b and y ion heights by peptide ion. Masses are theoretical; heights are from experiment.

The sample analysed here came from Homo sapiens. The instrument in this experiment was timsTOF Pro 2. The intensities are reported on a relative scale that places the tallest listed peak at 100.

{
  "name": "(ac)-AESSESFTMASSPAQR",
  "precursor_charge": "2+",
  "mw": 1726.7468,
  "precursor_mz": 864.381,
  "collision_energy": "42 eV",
  "data": [
  {"mass": 303.178, "h": 43, "label": "y2"},
  {"mass": 417.162, "h": 56, "label": "b4"},
  {"mass": 471.267, "h": 100, "label": "y4"},
  {"mass": 546.204, "h": 21, "label": "b5"},
  {"mass": 558.299, "h": 81, "label": "y5"},
  {"mass": 633.236, "h": 25, "label": "b6"},
  {"mass": 645.331, "h": 80, "label": "y6"},
  {"mass": 716.369, "h": 76, "label": "y7"},
  {"mass": 780.305, "h": 62, "label": "b7"},
  {"mass": 847.409, "h": 55, "label": "y8"},
  {"mass": 881.352, "h": 51, "label": "b8"},
  {"mass": 948.457, "h": 27, "label": "y9"},
  {"mass": 1012.393, "h": 29, "label": "b9"},
  {"mass": 1083.430, "h": 41, "label": "b10"},
  {"mass": 1095.525, "h": 44, "label": "y10"},
  {"mass": 1170.462, "h": 32, "label": "b11"},
  {"mass": 1182.557, "h": 38, "label": "y11"},
  {"mass": 1257.494, "h": 15, "label": "b12"},
  {"mass": 1311.600, "h": 17, "label": "y12"},
  {"mass": 1398.632, "h": 5, "label": "y13"},
  {"mass": 1425.584, "h": 41, "label": "b14"}
]
}

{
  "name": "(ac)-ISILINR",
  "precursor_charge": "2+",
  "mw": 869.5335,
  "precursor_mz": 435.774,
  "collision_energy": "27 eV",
  "data": [
  {"mass": 243.134, "h": 46, "label": "b2"},
  {"mass": 289.162, "h": 30, "label": "y2"},
  {"mass": 356.218, "h": 34, "label": "b3"},
  {"mass": 402.246, "h": 23, "label": "y3"},
  {"mass": 469.302, "h": 6, "label": "b4"},
  {"mass": 515.330, "h": 100, "label": "y4"},
  {"mass": 628.414, "h": 68, "label": "y5"}
]
}

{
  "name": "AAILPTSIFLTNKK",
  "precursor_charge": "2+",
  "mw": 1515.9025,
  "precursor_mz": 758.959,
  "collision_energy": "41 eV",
  "data": [
  {"mass": 256.166, "h": 100, "label": "b3"},
  {"mass": 369.250, "h": 53, "label": "b4"},
  {"mass": 389.251, "h": 52, "label": "y3"},
  {"mass": 490.298, "h": 27, "label": "y4"},
  {"mass": 567.350, "h": 46, "label": "b6"},
  {"mass": 603.382, "h": 57, "label": "y5"},
  {"mass": 750.451, "h": 34, "label": "y6"},
  {"mass": 863.535, "h": 54, "label": "y7"},
  {"mass": 914.535, "h": 35, "label": "b9"},
  {"mass": 950.567, "h": 12, "label": "y8"},
  {"mass": 1051.615, "h": 68, "label": "y9"},
  {"mass": 1148.667, "h": 80, "label": "y10"},
  {"mass": 1261.751, "h": 64, "label": "y11"},
  {"mass": 1374.836, "h": 37, "label": "y12"}
]
}

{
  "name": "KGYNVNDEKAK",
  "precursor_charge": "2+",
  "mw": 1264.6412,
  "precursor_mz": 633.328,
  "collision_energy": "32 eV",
  "data": [
  {"mass": 463.230, "h": 82, "label": "b4"},
  {"mass": 704.357, "h": 69, "label": "y6"},
  {"mass": 791.368, "h": 97, "label": "b7"},
  {"mass": 1048.506, "h": 100, "label": "b9"},
  {"mass": 1137.553, "h": 57, "label": "y10"}
]
}

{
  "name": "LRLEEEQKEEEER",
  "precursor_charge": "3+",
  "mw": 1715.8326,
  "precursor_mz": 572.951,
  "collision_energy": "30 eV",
  "data": [
  {"mass": 304.162, "h": 39, "label": "y2"},
  {"mass": 433.204, "h": 63, "label": "y3"},
  {"mass": 474.225, "h": 58, "label": "y7^2"},
  {"mass": 512.319, "h": 2, "label": "b4"},
  {"mass": 513.783, "h": 37, "label": "b8^2"},
  {"mass": 538.746, "h": 20, "label": "y8^2"},
  {"mass": 562.247, "h": 100, "label": "y4"},
  {"mass": 578.304, "h": 46, "label": "b9^2"},
  {"mass": 641.362, "h": 58, "label": "b5"},
  {"mass": 691.289, "h": 42, "label": "y5"},
  {"mass": 707.346, "h": 41, "label": "b11^2"},
  {"mass": 770.404, "h": 20, "label": "b6"},
  {"mass": 819.384, "h": 32, "label": "y6"},
  {"mass": 898.463, "h": 23, "label": "b7"},
  {"mass": 947.443, "h": 32, "label": "y7"}
]
}

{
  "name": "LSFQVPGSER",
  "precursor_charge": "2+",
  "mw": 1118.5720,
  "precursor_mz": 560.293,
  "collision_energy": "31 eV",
  "data": [
  {"mass": 448.215, "h": 28, "label": "y4"},
  {"mass": 476.250, "h": 47, "label": "b4"},
  {"mass": 545.268, "h": 100, "label": "y5"},
  {"mass": 575.319, "h": 37, "label": "b5"},
  {"mass": 644.336, "h": 79, "label": "y6"},
  {"mass": 772.395, "h": 75, "label": "y7"},
  {"mass": 919.463, "h": 19, "label": "y8"},
  {"mass": 1006.495, "h": 44, "label": "y9"}
]
}

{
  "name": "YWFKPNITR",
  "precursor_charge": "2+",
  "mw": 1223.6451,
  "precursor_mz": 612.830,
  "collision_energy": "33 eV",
  "data": [
  {"mass": 276.167, "h": 100, "label": "y2"},
  {"mass": 350.150, "h": 73, "label": "b2"},
  {"mass": 497.218, "h": 82, "label": "b3"},
  {"mass": 600.346, "h": 89, "label": "y5"},
  {"mass": 625.313, "h": 87, "label": "b4"},
  {"mass": 728.441, "h": 63, "label": "y6"},
  {"mass": 875.510, "h": 14, "label": "y7"},
  {"mass": 949.493, "h": 76, "label": "b7"},
  {"mass": 1050.541, "h": 13, "label": "b8"}
]
}

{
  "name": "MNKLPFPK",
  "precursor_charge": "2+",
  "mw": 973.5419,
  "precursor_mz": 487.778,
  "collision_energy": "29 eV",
  "data": [
  {"mass": 244.166, "h": 77, "label": "y2"},
  {"mass": 246.091, "h": 85, "label": "b2"},
  {"mass": 374.186, "h": 73, "label": "b3"},
  {"mass": 487.270, "h": 51, "label": "b4"},
  {"mass": 488.287, "h": 96, "label": "y4"},
  {"mass": 584.323, "h": 79, "label": "b5"},
  {"mass": 601.371, "h": 85, "label": "y5"},
  {"mass": 729.466, "h": 100, "label": "y6"},
  {"mass": 731.391, "h": 76, "label": "b6"},
  {"mass": 828.444, "h": 71, "label": "b7"},
  {"mass": 843.509, "h": 58, "label": "y7"}
]
}

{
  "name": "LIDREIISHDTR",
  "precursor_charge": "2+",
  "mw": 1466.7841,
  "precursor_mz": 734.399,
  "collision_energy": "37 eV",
  "data": [
  {"mass": 276.167, "h": 82, "label": "y2"},
  {"mass": 391.194, "h": 15, "label": "y3"},
  {"mass": 615.284, "h": 81, "label": "y5"},
  {"mass": 841.453, "h": 61, "label": "y7"},
  {"mass": 853.514, "h": 63, "label": "b7"},
  {"mass": 970.495, "h": 24, "label": "y8"},
  {"mass": 1077.605, "h": 16, "label": "b9"},
  {"mass": 1192.632, "h": 100, "label": "b10"},
  {"mass": 1293.680, "h": 38, "label": "b11"}
]
}

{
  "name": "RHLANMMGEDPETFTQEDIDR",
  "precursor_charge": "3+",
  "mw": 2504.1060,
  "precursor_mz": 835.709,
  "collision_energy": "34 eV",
  "data": [
  {"mass": 403.230, "h": 78, "label": "y3"},
  {"mass": 518.257, "h": 85, "label": "y4"},
  {"mass": 578.255, "h": 100, "label": "b10^2"},
  {"mass": 647.299, "h": 82, "label": "y5"},
  {"mass": 675.812, "h": 96, "label": "y11^2"},
  {"mass": 733.326, "h": 52, "label": "y12^2"},
  {"mass": 876.406, "h": 53, "label": "y7"},
  {"mass": 994.435, "h": 85, "label": "b17^2"},
  {"mass": 1023.474, "h": 96, "label": "y8"},
  {"mass": 1124.522, "h": 51, "label": "y9"},
  {"mass": 1155.503, "h": 39, "label": "b10"}
]
}

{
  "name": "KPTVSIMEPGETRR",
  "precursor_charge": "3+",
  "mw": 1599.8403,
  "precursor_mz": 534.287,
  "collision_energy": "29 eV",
  "data": [
  {"mass": 226.155, "h": 44, "label": "b2"},
  {"mass": 358.196, "h": 48, "label": "y6^2"},
  {"mass": 432.268, "h": 33, "label": "y3"},
  {"mass": 488.237, "h": 100, "label": "y8^2"},
  {"mass": 492.265, "h": 68, "label": "b9^2"},
  {"mass": 513.303, "h": 30, "label": "b5"},
  {"mass": 588.296, "h": 77, "label": "y10^2"},
  {"mass": 618.332, "h": 40, "label": "y5"},
  {"mass": 637.830, "h": 54, "label": "y11^2"},
  {"mass": 688.354, "h": 82, "label": "y12^2"},
  {"mass": 715.385, "h": 42, "label": "y6"},
  {"mass": 736.880, "h": 44, "label": "y13^2"},
  {"mass": 757.428, "h": 35, "label": "b7"},
  {"mass": 844.427, "h": 46, "label": "y7"},
  {"mass": 886.470, "h": 35, "label": "b8"},
  {"mass": 975.468, "h": 27, "label": "y8"},
  {"mass": 1175.584, "h": 39, "label": "y10"}
]
}

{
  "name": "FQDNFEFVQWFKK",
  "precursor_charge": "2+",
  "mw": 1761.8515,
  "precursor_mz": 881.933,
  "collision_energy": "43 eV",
  "data": [
  {"mass": 275.208, "h": 46, "label": "y2"},
  {"mass": 276.134, "h": 36, "label": "b2"},
  {"mass": 391.161, "h": 24, "label": "b3"},
  {"mass": 422.276, "h": 48, "label": "y3"},
  {"mass": 505.204, "h": 100, "label": "b4"},
  {"mass": 608.355, "h": 46, "label": "y4"},
  {"mass": 652.273, "h": 41, "label": "b5"},
  {"mass": 736.414, "h": 40, "label": "y5"},
  {"mass": 781.315, "h": 31, "label": "b6"},
  {"mass": 835.482, "h": 34, "label": "y6"},
  {"mass": 928.384, "h": 21, "label": "b7"},
  {"mass": 982.551, "h": 44, "label": "y7"},
  {"mass": 1027.452, "h": 43, "label": "b8"},
  {"mass": 1111.594, "h": 57, "label": "y8"},
  {"mass": 1155.510, "h": 41, "label": "b9"},
  {"mass": 1258.662, "h": 16, "label": "y9"},
  {"mass": 1341.590, "h": 25, "label": "b10"},
  {"mass": 1372.705, "h": 19, "label": "y10"},
  {"mass": 1487.732, "h": 37, "label": "y11"}
]
}

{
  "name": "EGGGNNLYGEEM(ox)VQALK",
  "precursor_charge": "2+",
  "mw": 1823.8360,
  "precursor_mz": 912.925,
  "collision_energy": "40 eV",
  "data": [
  {"mass": 260.197, "h": 48, "label": "y2"},
  {"mass": 331.234, "h": 100, "label": "y3"},
  {"mass": 415.157, "h": 10, "label": "b5"},
  {"mass": 459.293, "h": 29, "label": "y4"},
  {"mass": 529.200, "h": 47, "label": "b6"},
  {"mass": 642.284, "h": 73, "label": "b7"},
  {"mass": 705.396, "h": 46, "label": "y6"},
  {"mass": 805.348, "h": 24, "label": "b8"},
  {"mass": 834.439, "h": 27, "label": "y7"},
  {"mass": 862.369, "h": 35, "label": "b9"},
  {"mass": 963.482, "h": 36, "label": "y8"},
  {"mass": 1020.503, "h": 49, "label": "y9"},
  {"mass": 1183.566, "h": 50, "label": "y10"},
  {"mass": 1366.558, "h": 39, "label": "b13"},
  {"mass": 1678.738, "h": 23, "label": "b16"}
]
}

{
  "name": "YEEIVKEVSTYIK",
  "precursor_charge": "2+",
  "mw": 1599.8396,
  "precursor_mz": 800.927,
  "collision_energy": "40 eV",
  "data": [
  {"mass": 293.113, "h": 69, "label": "b2"},
  {"mass": 422.156, "h": 60, "label": "b3"},
  {"mass": 524.308, "h": 80, "label": "y4"},
  {"mass": 535.240, "h": 35, "label": "b4"},
  {"mass": 839.451, "h": 100, "label": "y7"},
  {"mass": 967.546, "h": 84, "label": "y8"},
  {"mass": 990.514, "h": 45, "label": "b8"},
  {"mass": 1066.614, "h": 59, "label": "y9"},
  {"mass": 1077.546, "h": 24, "label": "b9"},
  {"mass": 1179.698, "h": 34, "label": "y10"}
]
}